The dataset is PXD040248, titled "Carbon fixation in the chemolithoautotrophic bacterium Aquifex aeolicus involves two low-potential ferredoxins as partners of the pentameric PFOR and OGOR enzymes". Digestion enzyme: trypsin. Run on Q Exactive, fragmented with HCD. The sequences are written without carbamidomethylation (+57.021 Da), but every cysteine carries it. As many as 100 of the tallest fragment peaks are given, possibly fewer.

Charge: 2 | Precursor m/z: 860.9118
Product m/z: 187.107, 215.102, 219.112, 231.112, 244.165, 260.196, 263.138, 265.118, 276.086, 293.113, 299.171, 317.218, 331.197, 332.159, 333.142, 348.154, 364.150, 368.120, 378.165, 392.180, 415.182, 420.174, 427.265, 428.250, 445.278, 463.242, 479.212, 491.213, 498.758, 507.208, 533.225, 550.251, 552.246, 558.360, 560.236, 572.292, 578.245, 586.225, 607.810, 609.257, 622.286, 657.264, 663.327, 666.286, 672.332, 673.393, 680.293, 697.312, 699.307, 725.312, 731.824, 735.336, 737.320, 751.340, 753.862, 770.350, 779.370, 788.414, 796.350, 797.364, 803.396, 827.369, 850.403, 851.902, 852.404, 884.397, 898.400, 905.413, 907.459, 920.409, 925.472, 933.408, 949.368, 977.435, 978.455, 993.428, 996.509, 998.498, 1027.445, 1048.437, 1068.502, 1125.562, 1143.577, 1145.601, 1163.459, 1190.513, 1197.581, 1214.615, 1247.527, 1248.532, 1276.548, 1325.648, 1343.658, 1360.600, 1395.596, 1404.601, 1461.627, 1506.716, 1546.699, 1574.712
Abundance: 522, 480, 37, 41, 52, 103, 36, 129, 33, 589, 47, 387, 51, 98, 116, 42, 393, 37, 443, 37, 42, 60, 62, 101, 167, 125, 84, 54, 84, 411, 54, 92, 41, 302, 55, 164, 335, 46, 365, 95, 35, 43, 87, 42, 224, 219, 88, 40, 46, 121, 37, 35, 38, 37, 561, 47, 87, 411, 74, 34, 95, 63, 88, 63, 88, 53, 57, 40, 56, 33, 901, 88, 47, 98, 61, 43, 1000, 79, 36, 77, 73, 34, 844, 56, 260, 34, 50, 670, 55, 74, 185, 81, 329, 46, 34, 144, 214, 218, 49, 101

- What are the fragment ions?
  260.196 [y(2) +LK], 317.218 [y(3) +G], 445.278 [y(4) +Q], 558.360 [y(5) +I], 673.393 [y(6) +D], 788.414 [y(7) +D], 925.472 [y(8) +H], 463.242 [y(8)^2], 996.509 [y(9) +A], 498.758 [y(9)^2], 1143.577 [y(10) +F], 572.292 [y(10)^2], 1214.615 [y(11) +A], 607.810 [y(11)^2], 1343.658 [y(12) +E], 672.332 [y(12)^2], 1506.716 [y(13) +Y], 753.862 [y(13)^2], 803.396 [y(14)^2 +V], 215.102 [b(2) +DV], 378.165 [b(3) +Y], 507.208 [b(4) +E], 578.245 [b(5) +A], 725.312 [b(6) +F], 796.350 [b(7) +A], 933.408 [b(8) +H], 1048.437 [b(9) +D], 1163.459 [b(10) +D], 1276.548 [b(11) +I], 1404.601 [b(12) +Q], 1461.627 [b(13) +G], 1574.712 [b(14) +L], 427.265 [y(4)-18], 428.250 [y(4)-17], 907.459 [y(8)-18], 1125.562 [y(10)-18], 1197.581 [y(11)-17], 1325.648 [y(12)-18], 663.327 [y(12)-18^2], 560.236 [b(5)-18], 187.107 [a(2)], 479.212 [a(4)], 550.251 [a(5)], 905.413 [a(8)], 851.902 [p-18^2], 852.404 [p-17^2], 219.112 [internal AF], 263.138 [internal VY], 265.118 [internal YE-28], 293.113 [internal YE], 299.171 [internal IQG], 348.154 [internal EAF], 364.150 [internal YEA], 368.120 [internal HDD], 392.180 [internal VYE]

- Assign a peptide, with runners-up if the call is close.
  DVYEAFAHDDIQGLK
Reliability: 99%